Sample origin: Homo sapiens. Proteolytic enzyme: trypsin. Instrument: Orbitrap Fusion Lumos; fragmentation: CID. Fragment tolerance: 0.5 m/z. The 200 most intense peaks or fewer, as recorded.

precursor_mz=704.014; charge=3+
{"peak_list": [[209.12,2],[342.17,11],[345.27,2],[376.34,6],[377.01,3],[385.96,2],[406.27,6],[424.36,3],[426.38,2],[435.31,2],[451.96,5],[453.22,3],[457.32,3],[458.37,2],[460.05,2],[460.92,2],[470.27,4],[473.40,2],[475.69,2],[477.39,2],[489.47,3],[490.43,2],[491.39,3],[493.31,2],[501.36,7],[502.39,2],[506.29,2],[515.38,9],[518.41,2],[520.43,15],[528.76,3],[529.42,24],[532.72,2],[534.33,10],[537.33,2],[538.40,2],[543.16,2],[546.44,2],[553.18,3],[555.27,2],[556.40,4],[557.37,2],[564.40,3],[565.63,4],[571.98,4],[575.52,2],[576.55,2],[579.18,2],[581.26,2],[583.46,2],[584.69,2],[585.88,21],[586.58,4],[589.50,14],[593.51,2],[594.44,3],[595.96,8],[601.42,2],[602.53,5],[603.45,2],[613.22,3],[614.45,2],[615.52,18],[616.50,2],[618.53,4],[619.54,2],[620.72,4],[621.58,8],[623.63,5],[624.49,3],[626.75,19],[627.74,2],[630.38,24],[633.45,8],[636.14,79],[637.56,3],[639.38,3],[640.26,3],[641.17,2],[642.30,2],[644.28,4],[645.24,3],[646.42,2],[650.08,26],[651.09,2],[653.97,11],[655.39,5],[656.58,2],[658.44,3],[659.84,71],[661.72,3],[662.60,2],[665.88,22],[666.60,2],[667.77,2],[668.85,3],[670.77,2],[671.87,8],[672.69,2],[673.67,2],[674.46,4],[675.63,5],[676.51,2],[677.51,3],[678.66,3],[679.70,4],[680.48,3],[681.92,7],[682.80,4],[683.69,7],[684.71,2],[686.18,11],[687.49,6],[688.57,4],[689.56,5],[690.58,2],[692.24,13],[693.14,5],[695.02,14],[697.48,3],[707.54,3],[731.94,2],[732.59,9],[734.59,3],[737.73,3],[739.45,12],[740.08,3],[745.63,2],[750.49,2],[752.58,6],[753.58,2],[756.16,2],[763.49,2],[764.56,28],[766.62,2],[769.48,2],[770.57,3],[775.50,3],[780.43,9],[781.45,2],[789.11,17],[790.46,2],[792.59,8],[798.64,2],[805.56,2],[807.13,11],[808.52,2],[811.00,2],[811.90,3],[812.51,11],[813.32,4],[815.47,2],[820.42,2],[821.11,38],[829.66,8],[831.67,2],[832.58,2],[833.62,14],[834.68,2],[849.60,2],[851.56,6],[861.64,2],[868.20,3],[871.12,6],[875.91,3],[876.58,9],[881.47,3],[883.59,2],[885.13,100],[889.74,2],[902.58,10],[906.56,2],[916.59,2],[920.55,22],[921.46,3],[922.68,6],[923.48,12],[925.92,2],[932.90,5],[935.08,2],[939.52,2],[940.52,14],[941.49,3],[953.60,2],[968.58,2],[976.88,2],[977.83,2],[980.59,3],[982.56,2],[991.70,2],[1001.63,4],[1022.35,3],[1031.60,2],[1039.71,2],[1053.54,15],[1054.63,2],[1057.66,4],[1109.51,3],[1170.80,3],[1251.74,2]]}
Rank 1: (+229.16)-DLMLMSHLQDNIQHAD
Confidence: 0.99
Other possibilities: none found
Elemental formula: C86[13C]4H145N24[15N]O29S2
Calculated monoisotopic mass: 2109.0186 Da
Intensity explained: 44%
Cleavages seen: 12 of 15
Measured neutral mass: 2109.020 Da
Termini: one end was not made by the enzyme
Residues whose order the peaks leave open: D1-M3, L4-M5
Marked peaks:
- y3, 342.17
- y4, 470.27
- b7^2, 529.42
- y5, 583.46
- b8^2, 585.88
- b3, 589.50
- b14^3, 636.14
- b9^2, 650.08
- b15^3, 659.84
- y6, 697.48
- b11^2, 764.56
- y7, 812.51
- y7 iso1, 813.32
- b12^2, 821.11
- b5, 833.62
- b5 iso1, 834.68
- b13^2, 885.13
- b6-H2O, 902.58
- b6, 920.55
- b6 iso1, 921.46
- y8-NH3, 923.48
- y8, 940.52
- y8 iso1, 941.49
- y9, 1053.54
- y9 iso1, 1054.63
- b7, 1057.66
- b8, 1170.80